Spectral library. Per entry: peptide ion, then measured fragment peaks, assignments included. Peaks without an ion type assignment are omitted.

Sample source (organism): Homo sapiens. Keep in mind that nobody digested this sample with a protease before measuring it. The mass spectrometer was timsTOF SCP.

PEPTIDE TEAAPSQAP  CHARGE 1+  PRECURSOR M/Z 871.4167
295.146 [30] int. PSQ-H2O
302.135 [36] b3
313.154 [104] int. PSQ
373.174 [13] b4
384.190 [169] y4-H2O
470.227 [25] b5
481.241 [36] y5-H2O
499.253 [920] y5
557.262 [51] b6
570.291 [188] y6
641.327 [86] y7
657.322 [36] a7
667.304 [232] b7-H2O
685.318 [423] b7
728.358 [85] a8
738.345 [250] b8-H2O
756.355 [1000] b8
Confidence in the match: 0.99

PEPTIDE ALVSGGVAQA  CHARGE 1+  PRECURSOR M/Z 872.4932
301.152 [111] int. VSGG
371.232 [105] b4
388.225 [148] y4
445.245 [93] y5
457.278 [423] a6
467.258 [197] b6-H2O
485.275 [958] b6
502.267 [85] y6
566.337 [83] b7-H2O
584.342 [1000] b7
589.298 [285] y7
637.370 [135] b8-H2O
655.378 [771] b8
688.357 [66] y8
765.428 [123] b9-H2O
783.435 [315] b9
854.480 [200] parent-H2O
Confidence in the match: 0.98